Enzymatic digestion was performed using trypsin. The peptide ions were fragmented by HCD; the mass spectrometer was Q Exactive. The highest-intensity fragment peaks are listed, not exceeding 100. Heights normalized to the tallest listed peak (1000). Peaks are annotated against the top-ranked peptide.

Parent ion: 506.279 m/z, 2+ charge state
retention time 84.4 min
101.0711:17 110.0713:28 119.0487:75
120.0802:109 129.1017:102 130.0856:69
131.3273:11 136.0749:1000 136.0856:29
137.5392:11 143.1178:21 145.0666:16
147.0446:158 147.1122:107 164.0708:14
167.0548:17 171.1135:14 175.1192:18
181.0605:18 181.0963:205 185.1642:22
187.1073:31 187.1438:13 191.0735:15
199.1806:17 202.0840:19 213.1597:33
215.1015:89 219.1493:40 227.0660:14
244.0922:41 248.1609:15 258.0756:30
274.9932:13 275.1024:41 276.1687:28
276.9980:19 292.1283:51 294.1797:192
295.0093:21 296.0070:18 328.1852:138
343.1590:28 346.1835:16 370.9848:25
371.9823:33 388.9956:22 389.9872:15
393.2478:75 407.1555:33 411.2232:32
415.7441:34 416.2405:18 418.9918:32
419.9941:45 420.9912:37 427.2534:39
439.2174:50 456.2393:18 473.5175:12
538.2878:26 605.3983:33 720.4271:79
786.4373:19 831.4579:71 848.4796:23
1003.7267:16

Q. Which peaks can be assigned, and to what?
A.
| m/z | ion |
|---|---|
| 101.07 | immonium Q |
| 120.08 | immonium F |
| 129.10 | y1-H2O |
| 130.09 | y1-NH3 |
| 136.07 | immonium Y |
| 147.11 | y1 |
| 185.16 | internal VL-CO |
| 187.11 | internal DV-CO |
| 213.16 | internal VL |
| 215.10 | internal DV |
| 244.09 | internal QD |
| 275.10 | b2-NH3 |
| 276.17 | y2-H2O |
| 292.13 | b2 |
| 294.18 | y2 |
| 328.19 | internal DVL |
| 343.16 | internal QDV |
| 393.25 | y3 |
| 407.16 | b3 |
| 415.74 | y7-H2O++ |
| 427.25 | internal DVLV |
| 605.40 | y5 |
| 720.43 | y6 |
| 831.46 | y7-NH3 |
| 848.48 | y7 |

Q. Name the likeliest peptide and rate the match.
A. YQDVLVFK 99%